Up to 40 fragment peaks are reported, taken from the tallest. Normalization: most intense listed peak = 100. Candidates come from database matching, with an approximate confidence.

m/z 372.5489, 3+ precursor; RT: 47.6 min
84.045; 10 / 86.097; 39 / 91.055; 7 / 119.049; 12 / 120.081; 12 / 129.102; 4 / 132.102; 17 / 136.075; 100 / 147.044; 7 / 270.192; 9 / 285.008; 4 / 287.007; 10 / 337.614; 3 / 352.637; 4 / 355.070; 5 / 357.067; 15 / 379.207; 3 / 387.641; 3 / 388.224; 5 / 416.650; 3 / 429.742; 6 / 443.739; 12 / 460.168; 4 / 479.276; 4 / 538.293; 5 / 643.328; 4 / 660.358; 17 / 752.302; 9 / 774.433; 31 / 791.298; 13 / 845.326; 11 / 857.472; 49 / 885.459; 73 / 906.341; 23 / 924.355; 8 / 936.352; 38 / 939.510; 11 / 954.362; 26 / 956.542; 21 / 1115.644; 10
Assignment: RPRYSPQVL 95%
Backbone bonds with an ion: 4 of 8
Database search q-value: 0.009
Protein: MutS protein homolog 5 (MSH5, O43196)
Position in protein: 546-554
Stretches of unproven order: R1-S5
Explained peaks:
132.102 → y(1) +L
660.358 → b(5)
379.207 → b(6)²⁺ +P
885.459 → b(7) +Q
643.328 → b(5)-NH3
857.472 → a(7)
84.045 → immonium Q-NH3
86.097 → immonium L/I
136.075 → immonium Y

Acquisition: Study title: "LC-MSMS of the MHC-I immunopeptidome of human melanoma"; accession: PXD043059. Organism(s): Homo sapiens. Conditions of this sample: extract: MHC class I immunoprecipitated peptides. Enzyme: none (no digestion step). The mass spectrometer used for acquisition was orbitrap.